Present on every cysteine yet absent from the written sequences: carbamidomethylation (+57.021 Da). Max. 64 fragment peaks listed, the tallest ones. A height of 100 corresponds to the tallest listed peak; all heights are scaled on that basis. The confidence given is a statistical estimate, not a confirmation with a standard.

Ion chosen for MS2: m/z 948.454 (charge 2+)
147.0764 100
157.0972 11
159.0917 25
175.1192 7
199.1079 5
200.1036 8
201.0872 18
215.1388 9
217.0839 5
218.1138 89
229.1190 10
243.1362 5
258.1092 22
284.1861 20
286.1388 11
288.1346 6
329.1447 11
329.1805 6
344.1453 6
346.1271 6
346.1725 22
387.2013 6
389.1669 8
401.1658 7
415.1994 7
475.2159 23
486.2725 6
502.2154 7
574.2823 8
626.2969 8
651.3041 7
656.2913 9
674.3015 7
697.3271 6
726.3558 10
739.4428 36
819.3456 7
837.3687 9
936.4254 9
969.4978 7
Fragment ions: y1 147.08; y2 218.11; y4 346.17; y5 475.22; y6 574.28; b2 157.10; b3 286.14; b4 401.17; b5 502.22; b7 674.30; b8 837.37; b9 936.43; y2-H2O 200.10; y2-NH3 201.09; y4-NH3 329.14; b7-H2O 656.29; b8-H2O 819.35; int(DT) 217.08; int(VE) 229.12; int(EGA) 258.11; int(TW) 288.13; int(VED) 344.15; int(EDT) 346.13; int(VTW) 387.20; int(DTTA) 389.17; int(WVE) 415.20; int(VVTW) 486.27; Imm-W 159.09
Proposed sequence: GVEDTTAYVVTWVEGAAQ
Probability correct: 0.99
Alternative assignments: none
Modified residues: none
Elemental formula: C84H126N20O30
Calculated mass: 1894.8949 Da
Cleavages seen: 12 of 17
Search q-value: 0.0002
From protein: Lipoprotein (MXAN_7332, Q1CVX8)
Observed mass: 1894.893 Da

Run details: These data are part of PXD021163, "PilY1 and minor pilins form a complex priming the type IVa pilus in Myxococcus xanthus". Sample: Myxococcus xanthus DK 1622. Sample conditions: strain: DK1622 derivative. Protein digestion was performed with trypsin. MS instrument: Q Exactive.